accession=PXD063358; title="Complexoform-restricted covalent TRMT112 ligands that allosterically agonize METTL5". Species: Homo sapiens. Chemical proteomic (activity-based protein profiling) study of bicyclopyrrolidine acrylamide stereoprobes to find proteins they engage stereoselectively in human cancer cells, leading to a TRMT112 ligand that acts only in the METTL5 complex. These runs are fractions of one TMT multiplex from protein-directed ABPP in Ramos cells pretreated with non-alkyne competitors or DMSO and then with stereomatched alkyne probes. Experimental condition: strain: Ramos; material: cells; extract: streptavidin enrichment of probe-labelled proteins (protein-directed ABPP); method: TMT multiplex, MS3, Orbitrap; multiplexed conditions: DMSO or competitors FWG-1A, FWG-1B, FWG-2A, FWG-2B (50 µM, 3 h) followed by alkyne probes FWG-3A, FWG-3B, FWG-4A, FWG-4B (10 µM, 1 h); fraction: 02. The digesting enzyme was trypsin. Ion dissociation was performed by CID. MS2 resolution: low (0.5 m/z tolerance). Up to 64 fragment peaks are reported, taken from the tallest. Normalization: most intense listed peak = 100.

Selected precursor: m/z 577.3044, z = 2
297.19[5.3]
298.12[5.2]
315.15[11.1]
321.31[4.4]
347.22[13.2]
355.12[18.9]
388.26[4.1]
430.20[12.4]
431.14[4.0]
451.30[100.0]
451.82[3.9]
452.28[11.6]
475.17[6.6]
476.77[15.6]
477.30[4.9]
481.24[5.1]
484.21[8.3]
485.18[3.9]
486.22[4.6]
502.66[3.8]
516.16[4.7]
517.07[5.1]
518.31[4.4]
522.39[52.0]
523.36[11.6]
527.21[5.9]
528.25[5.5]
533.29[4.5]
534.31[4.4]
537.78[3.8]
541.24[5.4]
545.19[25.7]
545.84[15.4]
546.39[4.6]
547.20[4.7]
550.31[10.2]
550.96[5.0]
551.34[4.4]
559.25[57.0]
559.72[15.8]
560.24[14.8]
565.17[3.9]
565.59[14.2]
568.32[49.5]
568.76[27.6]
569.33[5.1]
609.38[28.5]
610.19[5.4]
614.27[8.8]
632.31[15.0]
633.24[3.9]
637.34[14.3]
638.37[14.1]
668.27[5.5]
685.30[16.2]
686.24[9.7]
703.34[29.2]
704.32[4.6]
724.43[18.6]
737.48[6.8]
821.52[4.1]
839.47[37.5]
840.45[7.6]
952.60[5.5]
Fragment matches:
  451.30 y1
  522.39 y2
  609.38 y3
  724.43 y4
  839.47 y5
  952.60 y6
  476.77 y6^2
  315.15 b3
  430.20 b4
  545.19 b5
  632.31 b6
  703.34 b7
  821.52 y5-18
  297.19 b3-18
  527.21 b5-18
  614.27 b6-18
  685.30 b7-18
  568.32 p-18^2
  431.14 b4 iso1
  523.36 y2 iso1
  610.19 y3 iso1
  633.24 b6 iso1
  704.32 b7 iso1
  840.45 y5 iso1
Peptide: NSLDDSAK[TMTpro] (very high, 99%)
Calculated monoisotopic mass: 1152.5947 Da
Error: -0.4 ppm
Backbone bonds with an ion: 6 of 7
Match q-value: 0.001
Source protein: Signal peptidase complex subunit 2 (SPCS2, Q15005)
Protein's organism: Homo sapiens
Precursor neutral mass: 1152.594 Da